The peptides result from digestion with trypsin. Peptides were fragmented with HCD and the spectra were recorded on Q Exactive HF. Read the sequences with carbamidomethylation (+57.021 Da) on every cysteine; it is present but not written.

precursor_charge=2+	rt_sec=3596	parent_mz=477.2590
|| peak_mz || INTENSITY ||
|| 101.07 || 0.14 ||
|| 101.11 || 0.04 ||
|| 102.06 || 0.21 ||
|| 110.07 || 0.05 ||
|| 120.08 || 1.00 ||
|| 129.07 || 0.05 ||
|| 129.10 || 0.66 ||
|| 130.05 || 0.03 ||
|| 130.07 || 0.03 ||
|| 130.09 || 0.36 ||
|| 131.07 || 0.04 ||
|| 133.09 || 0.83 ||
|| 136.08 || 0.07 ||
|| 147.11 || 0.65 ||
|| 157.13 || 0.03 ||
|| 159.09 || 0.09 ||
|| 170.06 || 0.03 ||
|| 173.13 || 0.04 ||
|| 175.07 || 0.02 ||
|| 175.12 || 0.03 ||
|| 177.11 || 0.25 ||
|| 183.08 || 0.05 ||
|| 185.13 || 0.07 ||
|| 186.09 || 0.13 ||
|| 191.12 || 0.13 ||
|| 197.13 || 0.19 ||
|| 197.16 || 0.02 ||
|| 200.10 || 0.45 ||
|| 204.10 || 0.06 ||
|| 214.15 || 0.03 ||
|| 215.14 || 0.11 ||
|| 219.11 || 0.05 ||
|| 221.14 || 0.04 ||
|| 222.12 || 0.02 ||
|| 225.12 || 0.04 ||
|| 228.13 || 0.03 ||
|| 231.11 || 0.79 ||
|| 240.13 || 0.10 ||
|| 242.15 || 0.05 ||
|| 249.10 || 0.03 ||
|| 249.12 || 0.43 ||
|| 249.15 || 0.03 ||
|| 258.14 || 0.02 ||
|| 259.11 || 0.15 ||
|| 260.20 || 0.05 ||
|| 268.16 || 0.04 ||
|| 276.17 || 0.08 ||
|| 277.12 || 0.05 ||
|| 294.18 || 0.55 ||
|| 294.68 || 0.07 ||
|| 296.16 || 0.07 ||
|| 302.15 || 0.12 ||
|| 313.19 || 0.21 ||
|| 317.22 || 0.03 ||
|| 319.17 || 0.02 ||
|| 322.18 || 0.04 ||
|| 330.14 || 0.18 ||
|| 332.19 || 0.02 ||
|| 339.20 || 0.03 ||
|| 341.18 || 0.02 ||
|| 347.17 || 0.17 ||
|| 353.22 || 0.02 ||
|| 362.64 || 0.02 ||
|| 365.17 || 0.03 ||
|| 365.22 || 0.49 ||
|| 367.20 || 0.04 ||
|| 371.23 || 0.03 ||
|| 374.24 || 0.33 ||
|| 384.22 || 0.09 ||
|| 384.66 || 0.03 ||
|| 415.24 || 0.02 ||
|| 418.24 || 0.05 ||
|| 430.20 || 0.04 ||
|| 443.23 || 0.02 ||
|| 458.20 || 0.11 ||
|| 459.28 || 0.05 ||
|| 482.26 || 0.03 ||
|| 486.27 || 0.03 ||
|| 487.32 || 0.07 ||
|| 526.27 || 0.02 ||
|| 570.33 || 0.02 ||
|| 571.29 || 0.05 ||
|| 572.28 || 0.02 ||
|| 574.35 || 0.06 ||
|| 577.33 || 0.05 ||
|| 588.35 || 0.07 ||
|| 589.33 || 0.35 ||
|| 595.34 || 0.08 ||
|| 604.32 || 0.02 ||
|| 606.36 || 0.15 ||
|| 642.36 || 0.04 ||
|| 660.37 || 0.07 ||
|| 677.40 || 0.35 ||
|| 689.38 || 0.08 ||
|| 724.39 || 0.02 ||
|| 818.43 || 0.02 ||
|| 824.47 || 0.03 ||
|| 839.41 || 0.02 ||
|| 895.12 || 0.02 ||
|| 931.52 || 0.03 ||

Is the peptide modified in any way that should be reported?
No, none to report.

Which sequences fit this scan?
EFAQLAFK [0.99]

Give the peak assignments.
mz,ion
147.11,y1
294.18,y2
365.22,y3
606.36,y5
677.40,y6
339.20,y6++
824.47,y7
277.12,b2
129.10,y1-H2O
130.09,y1-NH3
276.17,y2-H2O
589.33,y5-NH3
660.37,y6-NH3
259.11,b2-H2O
330.14,b3-H2O
458.20,b4-H2O
571.29,b5-H2O
102.06,a1
249.12,a2
157.13,int LA-CO
185.13,int LA
191.12,int FA-CO
200.10,int AQ
214.15,int QL-CO
219.11,int FA
242.15,int QL
313.19,int AQL
332.19,int LAF
347.17,int FAQ
384.22,int AQLA
101.07,immonium Q
101.11,immonium K
120.08,immonium F

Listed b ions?
b2.

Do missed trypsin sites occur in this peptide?
It has none.